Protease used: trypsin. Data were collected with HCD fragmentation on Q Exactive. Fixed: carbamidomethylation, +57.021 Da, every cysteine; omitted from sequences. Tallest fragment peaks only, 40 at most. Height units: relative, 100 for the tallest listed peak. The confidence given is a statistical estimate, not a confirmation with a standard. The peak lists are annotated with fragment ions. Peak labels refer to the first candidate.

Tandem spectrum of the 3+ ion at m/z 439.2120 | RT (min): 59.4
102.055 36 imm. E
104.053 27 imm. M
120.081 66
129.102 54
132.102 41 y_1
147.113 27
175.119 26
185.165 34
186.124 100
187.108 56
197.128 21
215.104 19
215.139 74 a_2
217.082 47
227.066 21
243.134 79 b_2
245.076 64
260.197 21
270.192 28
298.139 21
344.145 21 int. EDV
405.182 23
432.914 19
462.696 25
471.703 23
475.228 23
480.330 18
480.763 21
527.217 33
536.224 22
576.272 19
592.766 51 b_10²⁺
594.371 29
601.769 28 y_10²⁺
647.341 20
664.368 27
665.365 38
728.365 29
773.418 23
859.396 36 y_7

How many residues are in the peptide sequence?
11 residues.

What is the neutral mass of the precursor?
Taking the proton mass 1.00728 off the m/z and then multiplying by 3 gives 1314.614 Da.

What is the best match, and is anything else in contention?
IEDVMKDHSEL, probability 99%

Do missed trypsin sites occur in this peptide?
1 skipped, after K6.

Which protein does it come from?
Mesencephalic astrocyte-derived neurotrophic factor homolog (NEMVEDRAFT_v1g84327, A7RKA3), residues 52 to 62.